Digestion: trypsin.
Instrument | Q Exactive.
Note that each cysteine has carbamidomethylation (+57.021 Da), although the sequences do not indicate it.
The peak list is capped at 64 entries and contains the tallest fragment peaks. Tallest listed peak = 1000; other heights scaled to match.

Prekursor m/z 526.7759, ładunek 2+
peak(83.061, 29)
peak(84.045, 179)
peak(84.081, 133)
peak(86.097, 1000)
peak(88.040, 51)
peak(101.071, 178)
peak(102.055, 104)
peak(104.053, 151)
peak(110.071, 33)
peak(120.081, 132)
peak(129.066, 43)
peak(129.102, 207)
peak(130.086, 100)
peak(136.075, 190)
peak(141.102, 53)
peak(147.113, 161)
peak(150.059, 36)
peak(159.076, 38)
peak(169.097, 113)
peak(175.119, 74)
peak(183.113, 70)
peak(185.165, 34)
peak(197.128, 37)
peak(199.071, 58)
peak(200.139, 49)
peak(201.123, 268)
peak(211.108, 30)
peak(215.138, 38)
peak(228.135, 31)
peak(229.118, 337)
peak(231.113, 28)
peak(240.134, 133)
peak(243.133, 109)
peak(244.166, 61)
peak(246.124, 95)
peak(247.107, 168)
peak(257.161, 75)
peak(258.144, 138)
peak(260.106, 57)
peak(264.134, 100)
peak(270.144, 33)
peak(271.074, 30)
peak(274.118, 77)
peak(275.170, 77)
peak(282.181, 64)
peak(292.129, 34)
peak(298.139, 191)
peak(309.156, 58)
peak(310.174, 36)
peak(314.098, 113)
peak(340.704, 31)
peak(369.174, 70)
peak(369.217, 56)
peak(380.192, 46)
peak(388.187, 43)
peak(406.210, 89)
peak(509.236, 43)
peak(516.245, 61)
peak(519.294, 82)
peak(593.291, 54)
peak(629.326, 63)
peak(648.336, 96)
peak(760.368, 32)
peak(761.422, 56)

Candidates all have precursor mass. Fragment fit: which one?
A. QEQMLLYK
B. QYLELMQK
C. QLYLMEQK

Select B (QYLELMQK). Matched fragment ions of the b and y series: 2 for A, 7 for B and 4 for C.

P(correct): 0.99
Identified fragments: 84.05: imm. E-H2O | 84.08: imm. K-NH3 | 86.10: imm. L/I | 101.07: a1 | 102.06: imm. E | 104.05: imm. M | 129.10: y1-H2O | 130.09: y1-NH3 | 136.08: imm. Y | 147.11: y1 | 215.14: int(LE-CO) | 243.13: int(LE) | 257.16: y2-H2O | 258.14: y2-NH3 | 260.11: int(MQ) | 264.13: a2 | 274.12: b2-H2O | 275.17: y2 | 292.13: b2 | 388.19: b3-NH3 | 406.21: y3 | 516.25: b4-H2O | 519.29: y4 | 629.33: b5-H2O | 648.34: y5 | 760.37: b6-H2O | 761.42: y6